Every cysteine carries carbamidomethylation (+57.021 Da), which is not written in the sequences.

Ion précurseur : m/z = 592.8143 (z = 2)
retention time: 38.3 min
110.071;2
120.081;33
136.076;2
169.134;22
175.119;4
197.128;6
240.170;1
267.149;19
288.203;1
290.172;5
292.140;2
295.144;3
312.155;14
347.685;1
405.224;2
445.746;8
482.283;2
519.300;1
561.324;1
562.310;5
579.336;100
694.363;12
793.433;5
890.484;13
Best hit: FFPVDPGHLR (prob. 99%)
Intensity explained: 98%
Measured neutral mass: 1183.614 Da
Identified fragments: y1 175.119 | y2 288.203 | y4 482.283 | y5 579.336 | y5++ 290.172 | y6 694.363 | y6++ 347.685 | y7 793.433 | y8 890.484 | y8++ 445.746 | b2 295.144 | y5-NH3 562.310 | a2 267.149 | int PV-CO 169.134 | int PV 197.128 | int PGH 292.140 | int PVD 312.155 | int PGHL 405.224 | imm. H 110.071 | imm. F 120.081

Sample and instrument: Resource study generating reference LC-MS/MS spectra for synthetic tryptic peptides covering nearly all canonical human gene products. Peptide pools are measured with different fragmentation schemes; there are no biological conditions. Experimental condition: run type: standard. The method of fragmentation was HCD. Material: synthetic peptides.